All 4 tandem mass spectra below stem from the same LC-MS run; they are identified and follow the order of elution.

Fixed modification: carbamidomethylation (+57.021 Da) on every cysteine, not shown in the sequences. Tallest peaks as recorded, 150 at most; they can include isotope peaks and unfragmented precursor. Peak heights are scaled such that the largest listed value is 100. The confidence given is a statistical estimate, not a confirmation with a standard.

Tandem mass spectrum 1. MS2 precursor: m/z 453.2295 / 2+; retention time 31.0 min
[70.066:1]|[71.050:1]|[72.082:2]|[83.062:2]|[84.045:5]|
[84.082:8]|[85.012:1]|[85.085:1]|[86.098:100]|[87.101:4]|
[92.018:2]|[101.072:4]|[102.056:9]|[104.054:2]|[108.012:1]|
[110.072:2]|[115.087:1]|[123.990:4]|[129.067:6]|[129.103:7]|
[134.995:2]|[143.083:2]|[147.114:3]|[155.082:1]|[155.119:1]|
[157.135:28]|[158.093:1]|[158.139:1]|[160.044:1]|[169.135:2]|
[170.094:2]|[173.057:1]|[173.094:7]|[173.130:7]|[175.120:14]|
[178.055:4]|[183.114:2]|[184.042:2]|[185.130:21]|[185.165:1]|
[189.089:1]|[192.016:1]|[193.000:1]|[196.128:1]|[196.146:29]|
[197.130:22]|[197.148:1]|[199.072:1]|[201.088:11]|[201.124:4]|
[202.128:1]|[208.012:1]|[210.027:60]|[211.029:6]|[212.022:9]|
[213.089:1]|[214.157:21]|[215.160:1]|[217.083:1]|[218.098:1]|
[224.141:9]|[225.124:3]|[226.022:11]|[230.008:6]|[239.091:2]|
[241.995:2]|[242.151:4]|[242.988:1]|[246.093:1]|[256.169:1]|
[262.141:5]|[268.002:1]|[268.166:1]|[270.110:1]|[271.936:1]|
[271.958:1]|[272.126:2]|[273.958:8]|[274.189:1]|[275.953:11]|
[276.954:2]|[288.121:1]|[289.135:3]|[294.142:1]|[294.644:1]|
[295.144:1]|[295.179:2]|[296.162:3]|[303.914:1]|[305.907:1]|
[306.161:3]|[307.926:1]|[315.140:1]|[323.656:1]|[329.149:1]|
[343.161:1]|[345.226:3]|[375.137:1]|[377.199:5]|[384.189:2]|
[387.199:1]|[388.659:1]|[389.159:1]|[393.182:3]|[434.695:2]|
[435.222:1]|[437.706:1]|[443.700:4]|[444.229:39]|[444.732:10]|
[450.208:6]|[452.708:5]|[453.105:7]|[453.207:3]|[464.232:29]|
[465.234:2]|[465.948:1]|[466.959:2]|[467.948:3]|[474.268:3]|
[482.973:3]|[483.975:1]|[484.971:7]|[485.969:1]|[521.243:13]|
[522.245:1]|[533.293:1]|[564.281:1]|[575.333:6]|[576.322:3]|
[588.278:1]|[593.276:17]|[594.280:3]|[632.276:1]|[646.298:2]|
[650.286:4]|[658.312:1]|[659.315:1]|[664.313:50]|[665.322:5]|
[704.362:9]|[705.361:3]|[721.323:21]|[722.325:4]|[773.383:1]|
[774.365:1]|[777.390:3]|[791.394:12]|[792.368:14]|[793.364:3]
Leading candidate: QIAESAMR 99%
Modified residues: none; Formula: C36H64N12O13S
Ions assigned: 175.120: y1 +R | 306.161: y2 +M | 377.199: y3 +A | 464.232: y4 +S | 593.276: y5 +E | 664.313: y6 +A | 242.151: b2 +QI | 158.093: y1-NH3 | 289.135: y2-NH3 | 646.298: y6-H2O | 323.656: y6-H2O++ | 224.141: b2-H2O | 225.124: b2-NH3 | 295.179: b3-H2O | 296.162: b3-NH3 | 101.072: a1 | 214.157: a2 | 444.229: precursor-H2O++ | 173.094: AE-CO internal | 189.089: ES-CO internal | 199.072: ES-H2O internal | 201.088: AE internal | 217.083: ES internal | 270.110: AES-H2O internal | 288.121: AES internal | 84.045: imm(E-H2O) | 86.098: imm(L/I) | 102.056: imm(E) | 104.054: imm(M) | 87.101: imm(L/I) 13C | 215.160: a2 13C | 444.732: precursor-H2O++ 13C | 465.234: y4 13C | 594.280: y5 13C | 665.322: y6 13C
Probable co-eluting peptide: LAAEAGMDK, 2+, precursor 453.22. Ions: 147.114: y1 | 185.130: b2 | 256.169: b3 | 262.141: y2 | 393.182: y3 | 450.208: y4 | 521.243: y5 | 650.286: y6 | 721.323: y7

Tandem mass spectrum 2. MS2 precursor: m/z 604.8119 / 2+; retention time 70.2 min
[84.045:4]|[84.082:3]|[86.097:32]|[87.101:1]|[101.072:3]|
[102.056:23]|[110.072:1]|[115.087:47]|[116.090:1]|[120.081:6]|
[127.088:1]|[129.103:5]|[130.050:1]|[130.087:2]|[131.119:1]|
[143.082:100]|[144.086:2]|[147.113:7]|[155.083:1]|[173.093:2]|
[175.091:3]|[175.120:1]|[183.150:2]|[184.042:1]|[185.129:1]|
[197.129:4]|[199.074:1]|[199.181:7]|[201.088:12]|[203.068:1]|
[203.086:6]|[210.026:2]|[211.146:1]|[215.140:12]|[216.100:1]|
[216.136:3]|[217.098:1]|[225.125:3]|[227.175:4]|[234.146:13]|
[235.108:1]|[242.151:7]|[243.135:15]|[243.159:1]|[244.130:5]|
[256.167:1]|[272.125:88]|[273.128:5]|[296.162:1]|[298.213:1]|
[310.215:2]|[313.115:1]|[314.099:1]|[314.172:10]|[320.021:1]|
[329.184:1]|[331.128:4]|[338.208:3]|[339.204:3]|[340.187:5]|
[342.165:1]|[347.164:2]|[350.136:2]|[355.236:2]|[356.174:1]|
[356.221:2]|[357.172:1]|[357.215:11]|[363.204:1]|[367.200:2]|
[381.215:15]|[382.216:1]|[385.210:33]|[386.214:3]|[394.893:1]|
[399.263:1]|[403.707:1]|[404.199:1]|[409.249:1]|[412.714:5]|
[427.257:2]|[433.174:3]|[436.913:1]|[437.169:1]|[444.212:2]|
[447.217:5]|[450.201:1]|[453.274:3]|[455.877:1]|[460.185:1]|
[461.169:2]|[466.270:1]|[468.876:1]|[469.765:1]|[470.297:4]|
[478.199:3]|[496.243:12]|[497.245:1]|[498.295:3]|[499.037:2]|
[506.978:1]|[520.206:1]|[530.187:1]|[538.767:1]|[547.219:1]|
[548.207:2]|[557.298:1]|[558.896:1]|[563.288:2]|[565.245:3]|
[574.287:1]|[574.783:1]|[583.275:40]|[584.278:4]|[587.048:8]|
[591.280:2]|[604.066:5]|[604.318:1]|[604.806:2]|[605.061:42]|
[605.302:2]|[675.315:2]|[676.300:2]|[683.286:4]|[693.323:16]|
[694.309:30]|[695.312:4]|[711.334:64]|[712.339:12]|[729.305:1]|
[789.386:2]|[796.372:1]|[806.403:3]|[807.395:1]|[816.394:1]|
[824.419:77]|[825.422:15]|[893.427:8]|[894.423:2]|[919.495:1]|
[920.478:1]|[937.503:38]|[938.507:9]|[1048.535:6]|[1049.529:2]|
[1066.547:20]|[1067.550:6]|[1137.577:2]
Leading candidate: AAELIQSDFSK 99%
Modified residues: none; Formula: C53H85N13O19
Ions assigned: 147.113: y1 +K | 234.146: y2 +S | 381.215: y3 +F | 496.243: y4 +D | 583.275: y5 +S | 711.334: y6 +Q | 356.174: y6++ | 824.419: y7 +I | 412.714: y7++ | 937.503: y8 +L | 1066.547: y9 +E | 1137.577: y10 +A | 143.082: b2 +AA | 272.125: b3 +E | 385.210: b4 +L | 498.295: b5 +I | 129.103: y1-H2O | 130.087: y1-NH3 | 216.136: y2-H2O | 363.204: y3-H2O | 693.323: y6-H2O | 694.309: y6-NH3 | 347.164: y6-H2O++ | 806.403: y7-H2O | 807.395: y7-NH3 | 403.707: y7-H2O++ | 404.199: y7-NH3++ | 919.495: y8-H2O | 920.478: y8-NH3 | 1048.535: y9-H2O | 367.200: b4-H2O | 115.087: a2 | 244.130: a3 | 357.215: a4 | 470.297: a5 | 173.093: AE-CO internal | 199.181: LI-CO internal | 201.088: AE internal | 203.068: SD internal | 215.140: EL-CO internal | 216.100: QS internal | 217.098: FS-H2O internal | 225.125: EL-H2O internal | 227.175: LI internal | 235.108: FS internal | 242.151: IQ internal | 243.135: EL internal | 296.162: AEL-H2O internal | 313.115: QSD-H2O internal | 314.172: AEL internal | 329.184: IQS internal | 331.128: QSD internal | 338.208: ELI-H2O internal | 350.136: SDF internal | 355.236: LIQ internal | 356.221: ELI internal | 427.257: AELI internal | 437.169: SDFS internal | 444.212: IQSD internal | 84.045: imm(E-H2O) | 84.082: imm(K-NH3) | 86.097: imm(L/I) | 101.072: imm(Q) | 102.056: imm(E) | 120.081: imm(F) | 87.101: imm(L/I) 13C | 116.090: a2 13C | 144.086: b2 13C | 273.128: b3 13C | 382.216: y3 13C | 386.214: b4 13C | 497.245: y4 13C | 584.278: y5 13C | 695.312: y6-NH3 13C | 712.339: y6 13C | 825.422: y7 13C | 938.507: y8 13C | 1049.529: y9-H2O 13C | 1067.550: y9 13C

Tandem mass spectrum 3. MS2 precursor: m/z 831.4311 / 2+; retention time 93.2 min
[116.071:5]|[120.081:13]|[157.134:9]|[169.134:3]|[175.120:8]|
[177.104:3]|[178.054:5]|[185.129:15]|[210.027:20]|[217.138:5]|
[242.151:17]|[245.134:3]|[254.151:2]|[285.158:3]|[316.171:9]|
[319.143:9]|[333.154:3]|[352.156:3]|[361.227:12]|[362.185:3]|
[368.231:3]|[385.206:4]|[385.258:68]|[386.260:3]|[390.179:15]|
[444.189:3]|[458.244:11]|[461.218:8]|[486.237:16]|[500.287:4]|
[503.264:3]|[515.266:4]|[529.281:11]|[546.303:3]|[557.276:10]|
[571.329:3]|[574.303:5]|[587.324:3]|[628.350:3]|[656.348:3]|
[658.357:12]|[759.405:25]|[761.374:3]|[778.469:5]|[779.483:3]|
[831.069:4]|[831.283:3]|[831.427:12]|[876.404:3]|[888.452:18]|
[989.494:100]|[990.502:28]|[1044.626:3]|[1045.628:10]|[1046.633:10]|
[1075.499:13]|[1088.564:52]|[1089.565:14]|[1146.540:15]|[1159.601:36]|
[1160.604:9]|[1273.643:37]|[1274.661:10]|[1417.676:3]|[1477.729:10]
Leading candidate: LAGFNAVTETSADPLR 99%
Modified residues: none; Formula: C72H116N20O25
Ions assigned: 175.120: y1 +R | 385.258: y3 +PL | 500.287: y4 +D | 658.357: y6 +SA | 759.405: y7 +T | 888.452: y8 +E | 989.494: y9 +T | 1088.564: y10 +V | 1159.601: y11 +A | 1273.643: y12 +N | 1477.729: y14 +GF | 185.129: b2 +LA | 242.151: b3 +G | 503.264: b5 +FN | 574.303: b6 +A | 368.231: y3-NH3 | 486.237: b5-NH3 | 557.276: b6-NH3 | 656.348: b7-NH3 | 157.134: a2 | 546.303: a6 | 831.427: precursor++ | 285.158: NAV internal | 319.143: GFN internal | 390.179: AGFN internal | 120.081: imm(F) | 386.260: y3 13C | 990.502: y9 13C | 1089.565: y10 13C | 1160.604: y11 13C

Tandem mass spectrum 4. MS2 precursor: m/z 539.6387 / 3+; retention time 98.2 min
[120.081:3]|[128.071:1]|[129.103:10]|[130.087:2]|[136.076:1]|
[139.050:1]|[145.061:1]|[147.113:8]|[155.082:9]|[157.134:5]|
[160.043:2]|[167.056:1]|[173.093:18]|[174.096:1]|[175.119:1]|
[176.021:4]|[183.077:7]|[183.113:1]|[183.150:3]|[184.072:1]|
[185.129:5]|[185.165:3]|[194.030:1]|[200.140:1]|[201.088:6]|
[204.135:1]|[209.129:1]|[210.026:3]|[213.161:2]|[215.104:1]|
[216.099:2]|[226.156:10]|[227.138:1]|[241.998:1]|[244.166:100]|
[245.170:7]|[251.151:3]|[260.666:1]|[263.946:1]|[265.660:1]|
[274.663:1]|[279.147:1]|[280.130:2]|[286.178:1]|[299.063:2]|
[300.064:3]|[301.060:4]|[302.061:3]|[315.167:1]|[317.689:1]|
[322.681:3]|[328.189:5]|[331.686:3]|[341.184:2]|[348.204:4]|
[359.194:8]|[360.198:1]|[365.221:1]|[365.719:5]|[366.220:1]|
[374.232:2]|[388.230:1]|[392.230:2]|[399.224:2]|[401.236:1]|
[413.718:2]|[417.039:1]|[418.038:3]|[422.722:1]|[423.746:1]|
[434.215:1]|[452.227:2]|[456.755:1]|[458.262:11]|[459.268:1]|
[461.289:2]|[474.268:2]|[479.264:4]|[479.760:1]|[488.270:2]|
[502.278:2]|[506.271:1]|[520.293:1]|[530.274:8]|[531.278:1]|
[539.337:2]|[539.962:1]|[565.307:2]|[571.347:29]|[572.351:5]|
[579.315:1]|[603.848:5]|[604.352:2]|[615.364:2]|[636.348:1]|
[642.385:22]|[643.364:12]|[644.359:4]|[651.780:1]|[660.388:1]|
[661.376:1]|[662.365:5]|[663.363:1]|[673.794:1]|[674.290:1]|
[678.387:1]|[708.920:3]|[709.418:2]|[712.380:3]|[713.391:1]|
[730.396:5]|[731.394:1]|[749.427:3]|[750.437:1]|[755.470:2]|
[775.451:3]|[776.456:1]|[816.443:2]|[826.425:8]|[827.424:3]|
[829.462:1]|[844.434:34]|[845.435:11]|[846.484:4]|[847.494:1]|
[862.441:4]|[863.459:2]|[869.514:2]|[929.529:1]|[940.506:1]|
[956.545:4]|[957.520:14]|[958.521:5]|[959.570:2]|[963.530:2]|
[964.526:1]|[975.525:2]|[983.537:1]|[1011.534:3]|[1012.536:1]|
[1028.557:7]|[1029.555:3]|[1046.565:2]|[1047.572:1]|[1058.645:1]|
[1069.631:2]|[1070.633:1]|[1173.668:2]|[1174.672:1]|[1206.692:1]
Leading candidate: EAPIHLSNLALVDPK 99%
Modified residues: none; Formula: C73H121N19O22
Ions assigned: 147.113: y1 +K | 244.166: y2 +P | 359.194: y3 +D | 458.262: y4 +V | 571.347: y5 +L | 286.178: y5++ | 642.385: y6 +A | 755.470: y7 +L | 869.514: y8 +N | 956.545: y9 +S | 1069.631: y10 +L | 1206.692: y11 +H | 603.848: y11++ | 660.388: y12++ +I | 708.920: y13++ +P | 201.088: b2 +EA | 661.376: b6 | 862.441: b8 +SN | 975.525: b9 +L | 488.270: b9++ | 1046.565: b10 +A | 129.103: y1-H2O | 130.087: y1-NH3 | 226.156: y2-H2O | 227.138: y2-NH3 | 341.184: y3-H2O | 183.077: b2-H2O | 280.130: b3-H2O | 530.274: b5-H2O | 643.364: b6-H2O | 730.396: b7-H2O | 844.434: b8-H2O | 422.722: b8-H2O++ | 957.520: b9-H2O | 479.264: b9-H2O++ | 479.760: b9-NH3++ | 1028.557: b10-H2O | 173.093: a2 | 157.134: LA-CO internal | 185.129: LA internal | 185.165: LV-CO internal | 213.161: LV internal | 215.104: VD internal | 251.151: IH internal | 315.167: LSN internal | 328.189: LVD internal | 348.204: PIH internal | 399.224: ALVD internal | 452.227: HLSN internal | 461.289: PIHL internal | 662.365: PIHLSN internal | 174.096: a2 13C | 245.170: y2 13C | 360.198: y3 13C | 459.268: y4 13C | 531.278: b5-H2O 13C | 572.351: y5 13C | 604.352: y11++ 13C | 663.363: PIHLSN internal 13C | 709.418: y13++ 13C | 731.394: b7-H2O 13C | 845.435: b8-H2O 13C | 958.521: b9-H2O 13C | 1029.555: b10-H2O 13C | 1047.572: b10 13C | 1070.633: y10 13C

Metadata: Proteolysis: trypsin. The data come from Q Exactive.